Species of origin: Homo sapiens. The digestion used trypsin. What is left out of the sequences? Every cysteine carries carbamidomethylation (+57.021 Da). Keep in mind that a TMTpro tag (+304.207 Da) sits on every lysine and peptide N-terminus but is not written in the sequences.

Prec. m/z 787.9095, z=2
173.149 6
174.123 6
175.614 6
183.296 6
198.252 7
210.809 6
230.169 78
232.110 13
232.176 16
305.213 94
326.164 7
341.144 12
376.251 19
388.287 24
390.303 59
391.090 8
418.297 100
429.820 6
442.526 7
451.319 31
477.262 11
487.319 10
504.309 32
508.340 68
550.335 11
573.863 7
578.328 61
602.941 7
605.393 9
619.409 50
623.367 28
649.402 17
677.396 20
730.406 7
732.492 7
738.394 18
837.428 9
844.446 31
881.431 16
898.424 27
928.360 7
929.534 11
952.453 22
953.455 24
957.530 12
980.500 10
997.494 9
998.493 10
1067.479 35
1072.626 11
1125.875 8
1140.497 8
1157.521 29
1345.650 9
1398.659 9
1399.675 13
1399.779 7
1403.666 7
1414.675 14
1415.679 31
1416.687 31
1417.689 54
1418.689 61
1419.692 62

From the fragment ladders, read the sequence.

The 2+ precursor ion, m/z 787.9095, has neutral mass 1573.804 Da.

y ladder (C-terminus first), start = water + proton (19.018):
y1 451.319: +432.301 = K(+304.21)
y2 508.340: +57.021 = G
y3 623.367: +115.027 = a gap consistent with D
y4 738.394: +115.027 = D
y5 898.424: +160.030 = C(+57.02)
y6 997.494: +99.070 = V
y7 1157.521: +160.027 = C(+57.02)
Subtract the last y ion from the whole peptide (MH+): 417.29 = L/I with the terminal +304.21

b series, reading in from the N-terminus, initial value a proton (1.007):
b1 418.297: +417.290 = L/I with the terminal +304.21
b2 578.328: +160.031 = C(+57.02)
b3 677.396: +99.068 = V
b4 837.428: +160.032 = C(+57.02)
b5 952.453: +115.025 = D
b6 1067.479: +115.026 = a gap consistent with D
The last b ion falls 489.32 short of MH+ minus water, which corresponds to a gap that fits G + K(+304.21) (order open)

That gives LCVCD[115.026]GK; these steps do not settle the rest. Mass does not tell L from I, so L stands for either.

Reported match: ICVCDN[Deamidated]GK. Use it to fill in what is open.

N[Deamidated] accounts for the 115.026 gap (calc. 115.027).
The peptide's calculated mass is 1573.809 Da.

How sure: confident
Ion assignments: [(451.319, "y1"), (508.340, "y2"), (623.367, "y3"), (738.394, "y4"), (898.424, "y5"), (997.494, "y6"), (1157.521, "y7"), (418.297, "b1"), (578.328, "b2"), (677.396, "b3"), (837.428, "b4"), (952.453, "b5"), (1067.479, "b6"), (1140.497, "y7-NH3"), (390.303, "a1"), (550.335, "a2"), (649.402, "a3"), (391.090, "int. CDN[Deamidated]"), (305.213, "whole tag"), (953.455, "b5 iso1"), (998.493, "y6 iso1")]